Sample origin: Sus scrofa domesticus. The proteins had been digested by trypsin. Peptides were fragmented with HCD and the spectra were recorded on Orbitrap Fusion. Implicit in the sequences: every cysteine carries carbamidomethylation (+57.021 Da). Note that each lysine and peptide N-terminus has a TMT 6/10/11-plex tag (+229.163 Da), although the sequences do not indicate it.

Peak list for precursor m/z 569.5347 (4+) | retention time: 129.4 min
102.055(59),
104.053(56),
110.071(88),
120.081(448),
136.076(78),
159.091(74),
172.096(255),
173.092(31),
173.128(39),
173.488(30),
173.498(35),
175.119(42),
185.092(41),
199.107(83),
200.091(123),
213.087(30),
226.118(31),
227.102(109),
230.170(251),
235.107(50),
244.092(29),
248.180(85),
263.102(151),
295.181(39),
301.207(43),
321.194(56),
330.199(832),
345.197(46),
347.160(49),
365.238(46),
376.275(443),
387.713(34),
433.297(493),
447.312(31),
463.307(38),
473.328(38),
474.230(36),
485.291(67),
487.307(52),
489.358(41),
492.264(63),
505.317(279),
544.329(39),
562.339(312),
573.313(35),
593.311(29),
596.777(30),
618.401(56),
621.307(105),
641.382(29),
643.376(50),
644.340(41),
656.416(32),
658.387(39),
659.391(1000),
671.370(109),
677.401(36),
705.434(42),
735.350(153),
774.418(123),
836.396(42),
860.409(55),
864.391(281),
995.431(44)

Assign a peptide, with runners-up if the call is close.
#1 DFENEMATAASSSSLEK	firm, 99%

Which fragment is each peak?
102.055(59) [E immonium],
104.053(56) [M immonium],
110.071(88) [unassigned],
120.081(448) [F immonium],
136.076(78) [unassigned],
159.091(74) [unassigned],
172.096(255) [unassigned],
173.092(31) [unassigned],
173.128(39) [unassigned],
173.488(30) [unassigned],
173.498(35) [unassigned],
175.119(42) [unassigned],
185.092(41) [unassigned],
199.107(83) [unassigned],
200.091(123) [unassigned],
213.087(30) [unassigned],
226.118(31) [unassigned],
227.102(109) [unassigned],
230.170(251) [whole tag],
235.107(50) [unassigned],
244.092(29) [unassigned],
248.180(85) [unassigned],
263.102(151) [unassigned],
295.181(39) [unassigned],
301.207(43) [unassigned],
321.194(56) [unassigned],
330.199(832) [unassigned],
345.197(46) [b1],
347.160(49) [unassigned],
365.238(46) [unassigned],
376.275(443) [y1],
387.713(34) [unassigned],
433.297(493) [unassigned],
447.312(31) [unassigned],
463.307(38) [unassigned],
473.328(38) [unassigned],
474.230(36) [unassigned],
485.291(67) [unassigned],
487.307(52) [y2-H2O],
489.358(41) [unassigned],
492.264(63) [b2],
505.317(279) [y2],
544.329(39) [unassigned],
562.339(312) [unassigned],
573.313(35) [unassigned],
593.311(29) [a3],
596.777(30) [unassigned],
618.401(56) [y3],
621.307(105) [b3],
641.382(29) [unassigned],
643.376(50) [unassigned],
644.340(41) [unassigned],
656.416(32) [unassigned],
658.387(39) [unassigned],
659.391(1000) [unassigned],
671.370(109) [unassigned],
677.401(36) [unassigned],
705.434(42) [y4],
735.350(153) [b4],
774.418(123) [unassigned],
836.396(42) [a5],
860.409(55) [unassigned],
864.391(281) [b5],
995.431(44) [b6]

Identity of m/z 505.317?
You are looking at y2 at m/z 505.317, which corresponds to the last 2 residues (EK), charge 1+.

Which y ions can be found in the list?
y1, y2, y3 and y4.

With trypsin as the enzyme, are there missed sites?
Zero missed sites.